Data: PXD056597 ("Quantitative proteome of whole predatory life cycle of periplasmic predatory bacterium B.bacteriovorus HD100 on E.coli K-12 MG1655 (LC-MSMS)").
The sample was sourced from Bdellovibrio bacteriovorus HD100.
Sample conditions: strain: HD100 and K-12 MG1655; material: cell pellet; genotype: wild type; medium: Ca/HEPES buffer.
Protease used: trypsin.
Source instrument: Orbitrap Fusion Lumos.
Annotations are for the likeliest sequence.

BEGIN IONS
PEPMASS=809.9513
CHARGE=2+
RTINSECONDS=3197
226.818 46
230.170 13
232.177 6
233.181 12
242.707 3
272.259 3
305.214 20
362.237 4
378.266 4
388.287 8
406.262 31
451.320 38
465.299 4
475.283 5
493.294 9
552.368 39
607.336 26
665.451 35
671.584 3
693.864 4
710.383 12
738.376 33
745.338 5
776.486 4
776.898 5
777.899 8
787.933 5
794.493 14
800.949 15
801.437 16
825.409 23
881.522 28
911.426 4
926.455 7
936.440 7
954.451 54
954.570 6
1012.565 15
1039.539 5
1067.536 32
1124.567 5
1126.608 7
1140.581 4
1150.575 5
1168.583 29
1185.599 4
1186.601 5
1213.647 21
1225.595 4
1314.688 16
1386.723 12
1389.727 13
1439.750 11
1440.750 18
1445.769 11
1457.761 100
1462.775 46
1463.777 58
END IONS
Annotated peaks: 451.32: y1 +K[+304.2071], 552.37: y2 +T, 665.45: y3 +L, 794.49: y4 +E, 881.52: y5 +S, 1012.57: y6 +M, 1126.61: y7 +N, 1213.65: y8 +S, 406.26: b1 +[+304.2071]-T, 493.29: b2 +S, 607.34: b3 +N, 738.38: b4 +M, 825.41: b5 +S, 954.45: b6 +E, 1067.54: b7 +L, 1168.58: b8 +T, 776.49: y4-H2O, 475.28: b2-H2O, 936.44: b6-H2O, 1150.58: b8-H2O, 378.27: a1, 465.30: a2, 710.38: a4, 926.46: a6, 1039.54: a7, 1140.58: a8, 800.95: precursor-H2O++, 801.44: precursor-NH3++, 305.21: cleaved tag
Best candidate: [+304.2071]-TSNMSELTK[+304.2071], probability 0.99
Elemental formula: C56[13C]14H121N13[15N]4O23S | Monoisotopic mass: 1617.8893 Da | Taxon: Bdellovibrio bacteriovorus | Precursor neutral mass: 1617.888 Da